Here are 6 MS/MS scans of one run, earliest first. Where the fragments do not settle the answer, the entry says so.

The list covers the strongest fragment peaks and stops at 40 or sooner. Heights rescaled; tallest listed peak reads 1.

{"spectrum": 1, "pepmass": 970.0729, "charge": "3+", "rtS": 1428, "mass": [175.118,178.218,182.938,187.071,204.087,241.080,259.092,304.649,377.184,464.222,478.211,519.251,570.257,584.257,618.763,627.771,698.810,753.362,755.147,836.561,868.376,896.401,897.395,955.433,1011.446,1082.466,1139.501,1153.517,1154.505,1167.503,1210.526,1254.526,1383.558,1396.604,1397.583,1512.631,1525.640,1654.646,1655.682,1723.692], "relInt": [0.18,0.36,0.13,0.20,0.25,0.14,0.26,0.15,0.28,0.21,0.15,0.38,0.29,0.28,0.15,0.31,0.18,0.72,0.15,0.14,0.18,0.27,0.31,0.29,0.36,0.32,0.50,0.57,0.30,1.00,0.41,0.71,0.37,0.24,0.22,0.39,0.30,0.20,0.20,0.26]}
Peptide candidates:
1. SPEGPREEEAAGGEEESPDSS(+27.99)PHGEASR, doubtful, 30%
2. SPEGPREEEAAGGEEESPDS(+27.99)SPHGEASR, doubtful, 10%
Annotation (first sequence): 175.118: y1+, 187.071: int EG, 241.080: int EE-H2O, 259.092: int EE, 377.184: b7++, 478.211: y9++, 519.251: y5+, 584.257: y11++, 618.763: y12-H2O++, 627.771: y12++, 698.810: b14++, 753.362: b7+, 868.376: y8+, 955.433: y9+, 1011.446: b9+, 1082.466: b10+, 1153.517: b11+, 1167.503: y11+, 1210.526: b12+, 1254.526: y12+, 1383.558: y13+, 1396.604: b14+, 1512.631: y14+, 1525.640: b15+, 1723.692: b17-H2O+

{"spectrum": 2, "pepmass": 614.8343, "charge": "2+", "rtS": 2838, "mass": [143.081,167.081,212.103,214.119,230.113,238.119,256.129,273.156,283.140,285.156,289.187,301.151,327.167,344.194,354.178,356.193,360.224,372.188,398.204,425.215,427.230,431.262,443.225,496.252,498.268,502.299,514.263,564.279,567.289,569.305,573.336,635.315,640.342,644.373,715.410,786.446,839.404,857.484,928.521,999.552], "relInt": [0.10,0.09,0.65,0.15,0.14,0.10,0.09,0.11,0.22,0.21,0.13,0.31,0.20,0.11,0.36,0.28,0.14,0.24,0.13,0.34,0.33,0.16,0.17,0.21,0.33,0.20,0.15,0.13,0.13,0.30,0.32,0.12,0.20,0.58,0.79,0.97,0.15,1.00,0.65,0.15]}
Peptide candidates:
1. AASAAAALAPSATR, fairly confident, 85%
Annotation: 143.081: b2+, 212.103: b3-H2O+, 214.119: int AAA, 230.113: b3+, 238.119: int APS-H2O, 256.129: int APS, 273.156: a4+, 283.140: b4-H2O+, 285.156: int AAAA, 301.151: b4+, 327.167: int APSA, 344.194: a5+, 354.178: b5-H2O+, 372.188: b5+, 425.215: b6-H2O+, 443.225: b6+, 496.252: b7-H2O+, 514.263: b7+, 715.410: y7+, 786.446: y8+, 857.484: y9+, 928.521: y10+, 999.552: y11+

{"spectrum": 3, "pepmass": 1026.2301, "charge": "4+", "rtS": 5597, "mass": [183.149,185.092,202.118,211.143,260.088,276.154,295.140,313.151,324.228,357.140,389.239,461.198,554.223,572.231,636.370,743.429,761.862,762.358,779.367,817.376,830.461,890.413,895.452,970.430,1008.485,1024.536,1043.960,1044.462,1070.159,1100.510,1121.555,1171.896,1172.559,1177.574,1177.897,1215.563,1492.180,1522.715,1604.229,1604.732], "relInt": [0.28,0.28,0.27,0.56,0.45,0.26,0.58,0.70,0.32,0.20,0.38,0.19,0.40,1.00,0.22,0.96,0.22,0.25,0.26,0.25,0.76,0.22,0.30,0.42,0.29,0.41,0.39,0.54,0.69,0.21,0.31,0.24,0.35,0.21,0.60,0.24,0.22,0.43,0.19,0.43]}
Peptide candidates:
1. SGDPSQPLLPQHSSLETQLFC(+57.02)EQGD(-18.01)GGTEGHSPSGILEK, doubtful, 25%
2. SGDPSQPLLPQHSSLETQLFC(+57.02)EQGDGGT(-18.01)EGHSPSGILEK, doubtful, 10%
3. SGDPSQPLLPQHSSLETQLFC(+57.02)EQGDGGTE(-18.01)GHSPSGILEK, doubtful, 5%
Annotation (first sequence): 183.149: int PL-CO, 185.092: int PS, 211.143: int PL, 260.088: b3+, 276.154: y2+, 295.140: int PSQ-H2O, 313.151: int PSQ, 324.228: int PLL, 357.140: b4+, 389.239: y3+, 554.223: b6-H2O+, 572.231: b6+, 636.370: int PSQPLL, 743.429: y7+, 761.862: y16++, 762.358: y16++ isotope, 817.376: y17-NH3++, 830.461: y8+, 890.413: y18++, 895.452: b9+, 970.430: y19++, 1024.536: y10+, 1043.960: y20++, 1044.462: y20++ isotope, 1100.510: y21++, 1177.574: y33+++, 1522.715: y16+, 1604.229: y30++, 1604.732: y30++ isotope

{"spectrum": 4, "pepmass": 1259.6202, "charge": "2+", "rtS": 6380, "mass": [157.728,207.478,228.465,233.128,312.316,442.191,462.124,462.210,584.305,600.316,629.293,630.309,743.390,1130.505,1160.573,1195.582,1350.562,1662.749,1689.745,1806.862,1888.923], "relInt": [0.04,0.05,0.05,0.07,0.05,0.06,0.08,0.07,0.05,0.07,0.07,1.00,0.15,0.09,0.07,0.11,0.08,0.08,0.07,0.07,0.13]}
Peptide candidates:
1. AKPYEGSILEADC(+57.02)DILIPAAS(+27.99)EK, doubtful, 35%
Annotation: 462.124: int ADC(+57.02)D, 462.210: y4+, 629.293: b6-NH3+, 630.309: y6+, 743.390: y7+, 1662.749: b15+, 1888.923: b17+

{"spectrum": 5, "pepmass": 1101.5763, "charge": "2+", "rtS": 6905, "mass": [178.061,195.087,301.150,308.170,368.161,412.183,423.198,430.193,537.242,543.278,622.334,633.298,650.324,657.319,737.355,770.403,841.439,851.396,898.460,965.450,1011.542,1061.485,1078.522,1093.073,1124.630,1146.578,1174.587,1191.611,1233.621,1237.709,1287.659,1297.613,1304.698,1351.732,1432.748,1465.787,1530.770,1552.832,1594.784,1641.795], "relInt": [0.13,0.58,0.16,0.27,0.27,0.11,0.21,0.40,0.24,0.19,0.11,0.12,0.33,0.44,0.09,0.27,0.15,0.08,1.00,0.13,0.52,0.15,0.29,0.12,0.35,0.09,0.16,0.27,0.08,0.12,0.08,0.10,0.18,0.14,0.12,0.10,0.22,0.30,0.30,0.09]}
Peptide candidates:
1. GHLDNISNNLLIGAINIEN(-17.03)GK, leaning, 75%
Annotation: 195.087: b2+, 301.150: y3+, 308.170: b3+, 412.183: y4-H2O+, 423.198: b4+, 430.193: y4+, 537.242: b5+, 543.278: y5+, 622.334: a6+, 633.298: b6-NH3+, 650.324: b6+, 657.319: y6+, 737.355: b7+, 770.403: y7+, 841.439: y8+, 851.396: b8+, 898.460: y9+, 965.450: b9+, 1011.542: y10+, 1061.485: b10-NH3+, 1078.522: b10+, 1093.073: precursor-NH3++, 1124.630: y11+, 1174.587: b11-NH3+, 1191.611: b11+, 1237.709: y12+, 1287.659: b12-NH3+, 1304.698: b12+, 1432.748: b14+, 1465.787: y14+, 1552.832: y15+

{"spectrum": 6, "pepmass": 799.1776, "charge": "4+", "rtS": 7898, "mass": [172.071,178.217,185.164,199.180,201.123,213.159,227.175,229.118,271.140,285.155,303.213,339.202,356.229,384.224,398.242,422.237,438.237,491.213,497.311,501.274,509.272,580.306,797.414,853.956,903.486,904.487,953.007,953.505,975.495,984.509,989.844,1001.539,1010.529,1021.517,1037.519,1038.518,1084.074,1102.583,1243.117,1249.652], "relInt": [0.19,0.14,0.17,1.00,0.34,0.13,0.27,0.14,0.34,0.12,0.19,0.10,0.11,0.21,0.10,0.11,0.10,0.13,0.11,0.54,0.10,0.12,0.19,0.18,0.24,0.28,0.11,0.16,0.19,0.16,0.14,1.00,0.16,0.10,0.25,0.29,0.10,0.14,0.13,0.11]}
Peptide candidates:
1. LLGNVLVC(+57.02)VLAH(+57.02)HFGKEFTPPVQAAYQK, doubtful, 15%
2. LLGNVLVC(+57.02)VLAHH(+57.02)FGKEFTPPVQAAYQK, doubtful, 15%
3. LLGNVLVC(+57.02)VLAHHFGK(+57.02)EFTPPVQAAYQK, doubtful, 5%
Annotation (first sequence): 172.071: int GN, 185.164: int VL-CO, 199.180: a2+, 213.159: int VL, 227.175: b2+, 271.140: int GNV, 285.155: int LGN, 384.224: int LGNV, 398.242: b4+, 422.237: int PPVQ, 438.237: y3+, 497.311: b5+, 501.274: y9++, 509.272: y4+, 580.306: y5+, 904.487: y8+, 984.509: y9-NH3+, 989.844: y26+++, 1001.539: y9+, 1021.517: y17++, 1102.583: y10+, 1243.117: y21++, 1249.652: y11+

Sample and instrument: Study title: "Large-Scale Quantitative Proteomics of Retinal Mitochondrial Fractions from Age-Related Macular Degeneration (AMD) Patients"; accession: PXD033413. The sample derives from Homo sapiens. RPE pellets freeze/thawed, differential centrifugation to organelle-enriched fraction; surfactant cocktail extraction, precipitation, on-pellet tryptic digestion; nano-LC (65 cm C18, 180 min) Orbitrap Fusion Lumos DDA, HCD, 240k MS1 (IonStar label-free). Conditions of this sample: material: retinal pigment epithelium, organelle-enriched fraction; clinical group: no AMD (Minnesota Grading System stage 1). Enzymatic digestion was performed using trypsin. The peptides were measured on Orbitrap Fusion Lumos.